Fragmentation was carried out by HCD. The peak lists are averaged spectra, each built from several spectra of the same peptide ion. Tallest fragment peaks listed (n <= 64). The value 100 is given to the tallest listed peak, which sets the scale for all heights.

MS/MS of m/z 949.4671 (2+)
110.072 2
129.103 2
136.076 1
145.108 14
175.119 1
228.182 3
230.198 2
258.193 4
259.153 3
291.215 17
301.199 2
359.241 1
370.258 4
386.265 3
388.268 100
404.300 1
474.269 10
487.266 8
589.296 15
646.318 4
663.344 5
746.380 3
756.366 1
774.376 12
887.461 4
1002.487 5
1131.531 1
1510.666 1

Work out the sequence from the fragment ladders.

Neutral mass 1896.920 Da (precursor m/z 949.4671, 2+).

The b ions, taken from the N-terminus, build up from a proton (1.007):
b1 258.193: +257.186 = L/I with the terminal +144.10
b2 359.241: +101.048 = T
b3 474.269: +115.028 = D
b4 589.296: +115.027 = D
b5 646.318: +57.022 = G
b6 774.376: +128.058 = Q
b7 887.461: +113.085 = L/I
b8 1002.487: +115.026 = D
b9 1131.531: +129.044 = E
b ion 1510.666: +379.135 = a gap of unknown composition
Between the last b ion and the whole peptide (MH+ - H2O): 369.25 = possibly K(+144.10) + P

Reading, N- to C-terminus: [+144.1021]-LTDDGQLDE[379.135][369.25] (unresolved stretches are given as masses). Each L may be isoleucine.

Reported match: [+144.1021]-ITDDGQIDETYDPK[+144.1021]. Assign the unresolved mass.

TYD accounts for the 379.135 gap (calc. 379.138).
PK[+144.1021] accounts for the 369.25 gap (calc. 369.250).
Whole peptide: calculated 1896.920 Da, measured 1896.920.

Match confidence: 99%
Ions assigned:
291.215 y1
388.268 y2
258.193 b1
359.241 b2
474.269 b3
589.296 b4
646.318 b5
774.376 b6
887.461 b7
1002.487 b8
1131.531 b9
1510.666 b12
370.258 y2-H2O
756.366 b6-H2O
230.198 a1
746.380 a6
136.076 imm(Y)
145.108 tag ion